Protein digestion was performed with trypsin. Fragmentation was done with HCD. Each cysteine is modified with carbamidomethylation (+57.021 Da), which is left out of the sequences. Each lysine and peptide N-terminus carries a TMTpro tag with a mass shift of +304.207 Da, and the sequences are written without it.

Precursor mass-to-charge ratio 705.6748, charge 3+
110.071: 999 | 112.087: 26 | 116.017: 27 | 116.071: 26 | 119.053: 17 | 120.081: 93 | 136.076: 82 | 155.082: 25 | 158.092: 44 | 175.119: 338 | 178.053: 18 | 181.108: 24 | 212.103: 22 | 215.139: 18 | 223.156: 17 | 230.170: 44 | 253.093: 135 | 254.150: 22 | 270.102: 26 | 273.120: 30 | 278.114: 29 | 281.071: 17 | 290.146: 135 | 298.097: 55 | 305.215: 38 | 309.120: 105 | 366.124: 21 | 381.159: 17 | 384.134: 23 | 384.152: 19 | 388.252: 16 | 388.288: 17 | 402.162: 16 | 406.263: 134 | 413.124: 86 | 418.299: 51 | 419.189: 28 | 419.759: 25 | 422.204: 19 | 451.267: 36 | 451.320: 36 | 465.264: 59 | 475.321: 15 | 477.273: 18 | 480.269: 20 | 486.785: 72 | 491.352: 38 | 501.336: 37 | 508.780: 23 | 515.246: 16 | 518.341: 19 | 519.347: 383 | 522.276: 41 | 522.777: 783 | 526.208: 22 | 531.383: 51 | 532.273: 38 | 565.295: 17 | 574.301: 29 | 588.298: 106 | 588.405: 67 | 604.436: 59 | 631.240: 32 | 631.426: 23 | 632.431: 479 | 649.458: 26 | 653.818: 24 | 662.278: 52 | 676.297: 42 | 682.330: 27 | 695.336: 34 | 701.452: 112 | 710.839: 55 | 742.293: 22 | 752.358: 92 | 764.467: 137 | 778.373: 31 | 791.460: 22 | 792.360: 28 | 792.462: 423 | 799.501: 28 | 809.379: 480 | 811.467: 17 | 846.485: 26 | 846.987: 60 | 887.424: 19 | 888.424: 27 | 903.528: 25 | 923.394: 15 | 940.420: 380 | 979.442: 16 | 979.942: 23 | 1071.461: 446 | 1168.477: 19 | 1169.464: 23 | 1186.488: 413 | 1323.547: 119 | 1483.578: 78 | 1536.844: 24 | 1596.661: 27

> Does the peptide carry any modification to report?
None to report.

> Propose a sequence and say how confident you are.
{"TLLCHDMMGGYLEDR": "99%"}

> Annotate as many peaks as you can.
175.119 (y1), 290.146 (y2), 419.189 (y3), 532.273 (y4), 695.336 (y5), 752.358 (y6), 809.379 (y7), 940.420 (y8), 1071.461 (y9), 1186.488 (y10), 1323.547 (y11), 662.278 (y11++), 1483.578 (y12), 742.293 (y12++), 1596.661 (y13), 406.263 (b1), 519.347 (b2), 632.431 (b3), 792.462 (b4), 465.264 (b5++), 522.777 (b6++), 588.298 (b7++), 653.818 (b8++), 682.330 (b9++), 710.839 (b10++), 158.092 (y1-NH3), 273.120 (y2-NH3), 402.162 (y3-NH3), 515.246 (y4-NH3), 923.394 (y8-NH3), 1168.477 (y10-H2O), 1169.464 (y10-NH3), 501.336 (b2-H2O), 491.352 (a2), 604.436 (a3), 764.467 (a4), 253.093 (int(HD)), 270.102 (int(CH-CO)), 278.114 (int(GGY)), 298.097 (int(CH)), 384.134 (int(HDM)), 413.124 (int(CHD)), 526.208 (int(LCHD)), 110.071 (imm(H)), 112.087 (imm(R-NH3)), 136.076 (imm(Y)), 305.215 (intact tag)

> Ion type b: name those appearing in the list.
b1, b2, b3, b4, b5, b6, b7, b8, b9 and b10.

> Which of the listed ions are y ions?
y1, y2, y3, y4, y5, y6, y7, y8, y9, y10, y11, y12 and y13.

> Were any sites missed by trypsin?
It has none.

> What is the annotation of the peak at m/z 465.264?
What appears at m/z 465.264 is b5++, namely the first 5 residues (TLLCH), charge 2+.